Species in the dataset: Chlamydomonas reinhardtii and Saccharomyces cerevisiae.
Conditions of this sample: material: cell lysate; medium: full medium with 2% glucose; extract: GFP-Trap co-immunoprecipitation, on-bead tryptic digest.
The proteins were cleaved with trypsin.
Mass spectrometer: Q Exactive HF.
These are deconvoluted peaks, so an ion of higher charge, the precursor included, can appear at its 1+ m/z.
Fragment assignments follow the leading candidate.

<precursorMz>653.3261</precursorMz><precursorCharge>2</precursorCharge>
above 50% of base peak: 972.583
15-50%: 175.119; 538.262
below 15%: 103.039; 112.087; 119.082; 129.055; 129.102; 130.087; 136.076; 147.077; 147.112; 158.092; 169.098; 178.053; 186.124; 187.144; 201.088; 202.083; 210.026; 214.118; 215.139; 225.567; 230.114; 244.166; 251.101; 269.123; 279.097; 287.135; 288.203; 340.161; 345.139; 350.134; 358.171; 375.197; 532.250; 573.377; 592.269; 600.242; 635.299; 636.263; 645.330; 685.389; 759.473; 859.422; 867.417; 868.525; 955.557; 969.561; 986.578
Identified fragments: y1 = 147.112; y2 = 244.166; b2 = 202.083; y1-H2O = 129.102; y1-NH3 = 130.087
Plausible peptides:
#1 NSSATKDFPNPK (90%)
Mass error: +1.2 ppm
Cleavages seen: 3 of 11
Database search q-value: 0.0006
Source protein: Actin cytoskeleton-regulatory complex protein SLA1 (SLA1, P32790)
Protein's organism: Saccharomyces cerevisiae
Observed mass: 1304.638 Da
Order not fixed by the main ion series: N1-S2, S3-N10